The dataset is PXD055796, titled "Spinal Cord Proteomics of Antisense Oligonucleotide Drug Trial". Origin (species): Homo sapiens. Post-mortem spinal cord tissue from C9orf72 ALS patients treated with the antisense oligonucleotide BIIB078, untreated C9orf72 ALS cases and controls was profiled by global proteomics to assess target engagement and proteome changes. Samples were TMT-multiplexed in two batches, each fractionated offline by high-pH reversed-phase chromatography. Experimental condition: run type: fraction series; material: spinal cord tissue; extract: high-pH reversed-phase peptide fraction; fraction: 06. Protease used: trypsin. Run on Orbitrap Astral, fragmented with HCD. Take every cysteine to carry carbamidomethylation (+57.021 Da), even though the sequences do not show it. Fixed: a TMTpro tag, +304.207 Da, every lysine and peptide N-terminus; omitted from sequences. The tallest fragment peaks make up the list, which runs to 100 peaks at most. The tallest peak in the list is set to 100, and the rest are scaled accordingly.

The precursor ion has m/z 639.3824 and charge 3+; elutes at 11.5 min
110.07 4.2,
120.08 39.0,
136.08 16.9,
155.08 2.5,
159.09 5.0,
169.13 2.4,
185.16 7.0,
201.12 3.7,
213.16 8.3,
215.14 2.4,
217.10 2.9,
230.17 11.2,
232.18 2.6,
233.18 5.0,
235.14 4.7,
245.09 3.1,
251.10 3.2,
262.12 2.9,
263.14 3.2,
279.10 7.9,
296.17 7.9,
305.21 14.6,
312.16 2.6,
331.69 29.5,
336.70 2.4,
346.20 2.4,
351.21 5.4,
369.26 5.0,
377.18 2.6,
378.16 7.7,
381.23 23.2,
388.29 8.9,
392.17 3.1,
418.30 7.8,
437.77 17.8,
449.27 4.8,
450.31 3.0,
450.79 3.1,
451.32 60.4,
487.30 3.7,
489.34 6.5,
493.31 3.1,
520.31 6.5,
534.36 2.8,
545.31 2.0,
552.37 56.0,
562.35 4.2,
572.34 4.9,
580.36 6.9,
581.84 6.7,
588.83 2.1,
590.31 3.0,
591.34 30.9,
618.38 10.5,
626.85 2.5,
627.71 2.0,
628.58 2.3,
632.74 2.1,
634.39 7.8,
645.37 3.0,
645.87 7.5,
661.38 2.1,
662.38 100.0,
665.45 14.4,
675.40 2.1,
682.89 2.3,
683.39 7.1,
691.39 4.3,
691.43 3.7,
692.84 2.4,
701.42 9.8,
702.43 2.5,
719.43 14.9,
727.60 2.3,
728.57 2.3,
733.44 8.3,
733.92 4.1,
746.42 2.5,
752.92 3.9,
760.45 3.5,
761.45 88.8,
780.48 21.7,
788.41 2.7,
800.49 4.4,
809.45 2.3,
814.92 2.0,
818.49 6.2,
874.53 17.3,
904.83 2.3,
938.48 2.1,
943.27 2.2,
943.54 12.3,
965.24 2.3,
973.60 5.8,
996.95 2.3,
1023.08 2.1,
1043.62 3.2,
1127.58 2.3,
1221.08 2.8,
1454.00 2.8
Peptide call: GSAAAVIVYDITK (confidence 99%)
Modified residues: only the fixed ones
Chemical formula: C75[13C]14H148N16[15N]4O25
Theoretical neutral mass: 1915.1276 Da
Explained intensity: 56%
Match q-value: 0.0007
From protein: Ras-related protein Rab-31 (RAB31, Q13636)
Protein positions: 78-90
Peak labels: 136.08 immonium Y | 185.16 VI-CO internal | 213.16 VI internal | 215.14 IT internal | 235.14 VY-CO internal | 251.10 YD-CO internal | 263.14 VY internal | 279.10 YD internal | 305.21 tag ion | 378.16 VYD internal | 449.27 b2 | 451.32 y1 | 520.31 b3 | 534.36 y2-H2O | 552.37 y2 | 591.34 b4 | 634.39 a5 | 662.38 b5 | 665.45 y3 | 761.45 b6 | 780.48 y4 | 874.53 b7 | 943.54 y5 | 973.60 b8